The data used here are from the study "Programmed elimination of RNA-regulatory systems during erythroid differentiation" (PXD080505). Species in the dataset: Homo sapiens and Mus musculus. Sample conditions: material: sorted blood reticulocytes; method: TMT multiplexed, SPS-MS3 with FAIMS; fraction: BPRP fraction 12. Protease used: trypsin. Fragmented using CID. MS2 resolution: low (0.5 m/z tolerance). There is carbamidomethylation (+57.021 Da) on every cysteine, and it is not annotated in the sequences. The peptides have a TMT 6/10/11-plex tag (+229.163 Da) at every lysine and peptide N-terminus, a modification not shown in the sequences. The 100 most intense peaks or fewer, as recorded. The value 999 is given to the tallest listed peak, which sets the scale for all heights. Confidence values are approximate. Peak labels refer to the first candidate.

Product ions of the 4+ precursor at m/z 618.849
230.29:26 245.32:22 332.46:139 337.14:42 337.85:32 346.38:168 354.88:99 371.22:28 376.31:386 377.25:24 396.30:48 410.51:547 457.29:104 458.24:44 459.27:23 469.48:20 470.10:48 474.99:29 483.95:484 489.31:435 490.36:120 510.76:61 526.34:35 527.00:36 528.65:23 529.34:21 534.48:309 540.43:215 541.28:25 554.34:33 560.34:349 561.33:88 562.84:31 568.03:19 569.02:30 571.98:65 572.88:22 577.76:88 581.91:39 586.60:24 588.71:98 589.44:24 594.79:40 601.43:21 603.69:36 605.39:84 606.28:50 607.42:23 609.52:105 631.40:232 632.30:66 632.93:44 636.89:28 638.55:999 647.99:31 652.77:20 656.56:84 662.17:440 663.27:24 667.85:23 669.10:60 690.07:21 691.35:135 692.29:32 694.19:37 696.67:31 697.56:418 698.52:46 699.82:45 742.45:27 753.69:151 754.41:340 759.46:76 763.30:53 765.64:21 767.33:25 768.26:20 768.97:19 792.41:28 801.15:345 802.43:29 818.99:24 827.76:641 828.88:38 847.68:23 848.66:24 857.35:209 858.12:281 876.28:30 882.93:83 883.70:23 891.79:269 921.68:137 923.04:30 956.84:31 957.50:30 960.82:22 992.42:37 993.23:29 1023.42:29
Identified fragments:
| m/z | ion |
|---|---|
| 346.38 | b5++ |
| 376.31 | y1 |
| 377.25 | y1 isotope |
| 410.51 | b6++ |
| 457.29 | b3 |
| 458.24 | b3 isotope |
| 483.95 | b7++ |
| 489.31 | y2 |
| 490.36 | y2 isotope |
| 540.43 | b8++ |
| 554.34 | b4 |
| 560.34 | y3 |
| 561.33 | y3 isotope |
| 631.40 | y4 |
| 632.30 | y4 isotope |
| 691.35 | b5 |
| 692.29 | b5 isotope |
| 697.56 | y11++ |
| 742.45 | y5-NH3 |
| 754.41 | y12++ |
| 759.46 | y5 |
| 801.15 | b13++ |
| 802.43 | b6-NH3 |
| 827.76 | y13++ |
| 857.35 | b14++ |
| 882.93 | y14-NH3++ or y14-H2O++ |
| 891.79 | y14++ |
| 921.68 | b15++ |
Top candidate: AVGPHQFLGNQEAIQAAIK plus a sodium ion in place of a proton (+21.982 Da), site not determined (prob. 90%)
Taxon: Mus musculus
Observed mass: 2471.367 Da